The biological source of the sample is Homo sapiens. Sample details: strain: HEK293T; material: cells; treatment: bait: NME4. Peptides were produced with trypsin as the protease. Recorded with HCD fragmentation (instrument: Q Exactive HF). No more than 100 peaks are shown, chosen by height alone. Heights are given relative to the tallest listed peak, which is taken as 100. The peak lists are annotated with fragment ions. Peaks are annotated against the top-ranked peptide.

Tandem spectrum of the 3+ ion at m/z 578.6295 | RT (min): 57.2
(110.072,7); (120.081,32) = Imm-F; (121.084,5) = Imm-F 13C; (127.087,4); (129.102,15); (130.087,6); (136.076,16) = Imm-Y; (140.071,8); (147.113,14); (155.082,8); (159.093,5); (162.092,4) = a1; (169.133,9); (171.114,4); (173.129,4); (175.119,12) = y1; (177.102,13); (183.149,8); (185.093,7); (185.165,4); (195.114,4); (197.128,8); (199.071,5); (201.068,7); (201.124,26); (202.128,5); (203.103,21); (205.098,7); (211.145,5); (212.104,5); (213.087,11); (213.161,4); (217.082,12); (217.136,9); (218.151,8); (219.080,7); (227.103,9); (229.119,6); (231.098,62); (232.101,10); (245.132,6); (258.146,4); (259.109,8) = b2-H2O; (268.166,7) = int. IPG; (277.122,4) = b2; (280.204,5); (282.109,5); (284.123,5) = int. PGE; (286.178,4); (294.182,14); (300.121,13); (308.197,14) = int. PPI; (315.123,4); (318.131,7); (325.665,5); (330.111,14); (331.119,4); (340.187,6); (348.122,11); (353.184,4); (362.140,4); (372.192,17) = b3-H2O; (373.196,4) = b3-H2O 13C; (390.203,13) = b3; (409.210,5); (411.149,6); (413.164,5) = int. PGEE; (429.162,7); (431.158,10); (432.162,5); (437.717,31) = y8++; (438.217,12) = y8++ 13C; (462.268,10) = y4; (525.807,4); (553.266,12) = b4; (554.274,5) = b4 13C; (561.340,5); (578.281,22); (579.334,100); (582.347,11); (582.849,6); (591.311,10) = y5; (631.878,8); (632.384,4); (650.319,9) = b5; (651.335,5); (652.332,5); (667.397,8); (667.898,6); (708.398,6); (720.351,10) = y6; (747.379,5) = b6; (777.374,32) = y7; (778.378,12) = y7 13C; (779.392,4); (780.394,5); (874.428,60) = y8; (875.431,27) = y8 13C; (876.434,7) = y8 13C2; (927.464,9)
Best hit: [Acetyl]-FSIYPPIPGEESSLR
Confidence in the match: 85%
Close rivals: none close
Modified residues: acetylation on the N-terminus | Elemental formula: C80H120N18O25 | Mass error: -0.3 ppm | Intensity explained: 36% | Bond coverage: 11 of 14 | Protein: Small ribosomal subunit protein uS11m (MRPS11, P82912) | Stretches of unproven order: F1-S2, S12-L14